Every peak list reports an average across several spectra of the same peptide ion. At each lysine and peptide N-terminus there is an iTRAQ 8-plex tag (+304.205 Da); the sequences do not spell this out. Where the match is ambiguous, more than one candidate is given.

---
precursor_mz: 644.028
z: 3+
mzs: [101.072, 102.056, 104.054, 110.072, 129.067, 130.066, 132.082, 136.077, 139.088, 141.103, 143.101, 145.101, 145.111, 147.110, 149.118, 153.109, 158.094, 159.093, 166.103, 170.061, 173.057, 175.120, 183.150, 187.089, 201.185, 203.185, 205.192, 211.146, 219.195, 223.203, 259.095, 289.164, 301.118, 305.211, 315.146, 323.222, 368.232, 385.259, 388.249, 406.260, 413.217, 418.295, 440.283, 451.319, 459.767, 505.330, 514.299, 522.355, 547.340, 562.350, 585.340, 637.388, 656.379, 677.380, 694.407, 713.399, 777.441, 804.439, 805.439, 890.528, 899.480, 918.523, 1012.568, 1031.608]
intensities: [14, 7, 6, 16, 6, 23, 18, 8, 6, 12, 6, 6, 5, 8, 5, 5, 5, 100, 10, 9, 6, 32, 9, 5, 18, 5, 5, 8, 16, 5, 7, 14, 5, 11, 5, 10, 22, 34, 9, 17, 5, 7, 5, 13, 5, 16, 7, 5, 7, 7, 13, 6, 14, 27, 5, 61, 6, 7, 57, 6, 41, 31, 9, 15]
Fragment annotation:
- 175.120: y1 +R
- 385.259: y3 +PL
- 514.299: y4 +E
- 585.340: y5 +A
- 656.379: y6 +A
- 713.399: y7 +G
- 899.480: y8 +W
- 1012.568: y9 +L
- 406.260: b1 +T
- 505.330: b2 +V
- 562.350: b3 +G
- 677.380: b4 +D
- 805.439: b5 +Q
- 918.523: b6 +L
- 1031.608: b7 +L
- 158.094: y1-17
- 368.232: y3-17
- 777.441: a5
- 890.528: a6
- 129.067: int GA
- 173.057: int GD
- 183.150: int PL-28
- 211.146: int PL
- 301.118: int GDQ
- 315.146: int WGA
- 101.072: imm Q
- 102.056: imm E
- 159.093: imm W
- 305.211: cleaved tag
Best hit: TVGDQLLWGAAEPLR
Assignment confidence: confident
Other possibilities: none found
Modifications: only the fixed ones
Formula: C80[13C]7H140N23[15N]O25
Calculated monoisotopic mass: 1929.0627 Da
Explained intensity: 66%
Protein's organism: Escherichia coli
Stretches of unproven order: P13-L14

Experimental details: This one is from Escherichia coli. Fragmentation by HCD.